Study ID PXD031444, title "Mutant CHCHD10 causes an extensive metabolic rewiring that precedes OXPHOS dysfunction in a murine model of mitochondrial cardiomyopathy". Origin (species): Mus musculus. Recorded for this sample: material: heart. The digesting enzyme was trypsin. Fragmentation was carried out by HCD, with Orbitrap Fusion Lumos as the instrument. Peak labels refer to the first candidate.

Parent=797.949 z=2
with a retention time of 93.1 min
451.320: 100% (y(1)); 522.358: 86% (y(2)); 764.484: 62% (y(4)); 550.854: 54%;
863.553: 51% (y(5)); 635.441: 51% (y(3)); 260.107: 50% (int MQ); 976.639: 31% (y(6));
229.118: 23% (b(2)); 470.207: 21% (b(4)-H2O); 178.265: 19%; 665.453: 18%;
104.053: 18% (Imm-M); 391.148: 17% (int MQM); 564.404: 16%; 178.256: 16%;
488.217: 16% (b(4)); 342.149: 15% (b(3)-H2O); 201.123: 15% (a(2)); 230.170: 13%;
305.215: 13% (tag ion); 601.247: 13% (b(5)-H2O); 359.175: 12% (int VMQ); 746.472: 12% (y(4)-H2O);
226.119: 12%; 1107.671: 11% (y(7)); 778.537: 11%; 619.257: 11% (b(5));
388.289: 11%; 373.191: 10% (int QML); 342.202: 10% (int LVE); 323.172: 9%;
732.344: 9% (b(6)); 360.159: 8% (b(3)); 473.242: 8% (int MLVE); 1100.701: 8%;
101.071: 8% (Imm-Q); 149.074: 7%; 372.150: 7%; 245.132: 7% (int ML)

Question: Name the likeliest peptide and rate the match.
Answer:
  EVMQMLVELAK[+304.2071] - very strong, 99%

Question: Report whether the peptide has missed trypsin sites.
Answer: Zero.